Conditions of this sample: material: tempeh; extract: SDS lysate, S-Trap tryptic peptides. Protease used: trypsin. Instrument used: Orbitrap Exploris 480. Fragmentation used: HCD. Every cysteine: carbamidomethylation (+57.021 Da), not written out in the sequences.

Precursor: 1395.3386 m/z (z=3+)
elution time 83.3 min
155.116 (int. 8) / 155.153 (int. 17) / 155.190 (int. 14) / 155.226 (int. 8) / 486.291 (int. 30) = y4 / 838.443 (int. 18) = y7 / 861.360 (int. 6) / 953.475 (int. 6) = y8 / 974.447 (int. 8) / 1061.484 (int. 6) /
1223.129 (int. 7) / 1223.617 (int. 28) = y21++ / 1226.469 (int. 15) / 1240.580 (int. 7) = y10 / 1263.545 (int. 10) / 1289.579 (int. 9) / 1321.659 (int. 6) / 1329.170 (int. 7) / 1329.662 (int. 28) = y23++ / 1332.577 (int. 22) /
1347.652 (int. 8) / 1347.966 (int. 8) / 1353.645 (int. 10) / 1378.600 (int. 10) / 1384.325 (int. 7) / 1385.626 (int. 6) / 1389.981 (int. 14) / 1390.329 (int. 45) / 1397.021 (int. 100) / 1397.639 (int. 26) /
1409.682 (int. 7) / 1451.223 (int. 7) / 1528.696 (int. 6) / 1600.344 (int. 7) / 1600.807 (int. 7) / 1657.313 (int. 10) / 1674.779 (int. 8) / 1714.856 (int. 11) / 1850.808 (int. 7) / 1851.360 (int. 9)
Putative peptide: LNECQLNNLNALEPDHRVESEGGLIQTWN[+0.9840]SQHPELK - weak
Precursor neutral mass: 4182.994 Da